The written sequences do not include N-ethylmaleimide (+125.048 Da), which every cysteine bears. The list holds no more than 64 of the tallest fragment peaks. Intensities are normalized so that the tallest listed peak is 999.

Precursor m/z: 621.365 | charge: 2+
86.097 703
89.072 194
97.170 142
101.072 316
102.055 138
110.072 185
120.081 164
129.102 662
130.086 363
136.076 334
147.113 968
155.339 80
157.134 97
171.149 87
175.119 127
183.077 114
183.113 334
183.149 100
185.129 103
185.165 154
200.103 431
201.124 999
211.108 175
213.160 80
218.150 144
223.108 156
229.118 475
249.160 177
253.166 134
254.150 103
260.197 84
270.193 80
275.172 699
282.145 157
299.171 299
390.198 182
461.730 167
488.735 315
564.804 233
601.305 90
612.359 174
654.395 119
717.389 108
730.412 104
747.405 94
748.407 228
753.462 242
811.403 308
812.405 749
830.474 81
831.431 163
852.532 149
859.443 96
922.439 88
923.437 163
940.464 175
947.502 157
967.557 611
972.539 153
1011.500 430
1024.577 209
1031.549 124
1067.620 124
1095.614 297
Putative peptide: LRIEAAVVDGAK [confident]
Modifications: none | Calculated monoisotopic mass: 1240.7139 Da | Intensity explained: 47% | Backbone bonds with an ion: 9 of 11 | From protein: Serine/threonine-protein kinase N (Pkn, A1Z7T0) | Location: 263-274 | Protein's organism: Drosophila melanogaster | Stretches of unproven order: L1-R2
Fragment annotation: 86.097 imm L/I, 102.055 imm E, 129.102 y1-H2O, 130.086 y1-NH3, 147.113 y1, 201.124 y2-NH3, 218.150 y2, 253.166 b2-NH3, 270.193 b2, 275.172 y3, 390.198 y4, 612.359 p-H2O++, 654.395 b6, 730.412 y8, 753.462 b7, 852.532 b8, 859.443 y9, 967.557 b9, 972.539 y10, 1024.577 b10, 1067.620 a11, 1095.614 b11

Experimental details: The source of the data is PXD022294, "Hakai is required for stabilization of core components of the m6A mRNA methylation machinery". Sample origin: Drosophila melanogaster. The sample: strain: S2R+; material: cells; genotype: control knockdown (lacZ dsRNA). The enzyme used for digestion was trypsin. Note that the data were acquired on Q Exactive Plus with HCD fragmentation.